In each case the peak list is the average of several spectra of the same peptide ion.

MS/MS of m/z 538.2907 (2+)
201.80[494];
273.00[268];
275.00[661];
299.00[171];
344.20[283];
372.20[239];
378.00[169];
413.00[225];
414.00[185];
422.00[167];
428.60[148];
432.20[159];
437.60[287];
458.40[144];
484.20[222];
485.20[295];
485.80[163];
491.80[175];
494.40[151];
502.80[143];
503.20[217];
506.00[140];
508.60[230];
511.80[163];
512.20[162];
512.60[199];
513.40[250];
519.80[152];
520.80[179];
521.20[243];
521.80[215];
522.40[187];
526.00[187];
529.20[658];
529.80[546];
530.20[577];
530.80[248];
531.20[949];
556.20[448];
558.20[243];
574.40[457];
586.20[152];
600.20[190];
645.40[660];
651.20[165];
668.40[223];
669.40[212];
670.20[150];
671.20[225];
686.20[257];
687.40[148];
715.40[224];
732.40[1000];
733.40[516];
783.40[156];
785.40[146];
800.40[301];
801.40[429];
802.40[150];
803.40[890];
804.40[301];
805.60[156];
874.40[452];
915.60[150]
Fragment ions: {"b2": 201.80, "b3": 273.00, "y2": 275.00, "b4": 344.20, "y3-H2O": 372.20, "b6-H2O": 484.20, "b6-NH3 or y4-H2O": 485.20, "y4": 503.20, "prec-H2O²⁺": 529.20, "y5": 574.40, "y6": 645.40, "b8": 686.20, "y7": 732.40, "y7 iso1": 733.40, "b9-H2O": 783.40, "y8-H2O": 785.40, "b9": 801.40, "b9 iso1": 802.40, "y8": 803.40, "y8 iso1": 804.40, "y9": 874.40}
Rank 1: SNAASAALDKK (confidence 99%)
Modified residues: none | Chemical formula: C44H78N14O17 | Theoretical neutral mass: 1074.5669 Da | Share of listed intensity explained: 47% | Backbone bonds with an ion: 8 of 10 | Stretches of unproven order: S1-N2

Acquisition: Species of origin: Danio rerio. For these spectra the fragmentation method was CID. Fragments were measured at unit resolution, so match them within 0.5 m/z.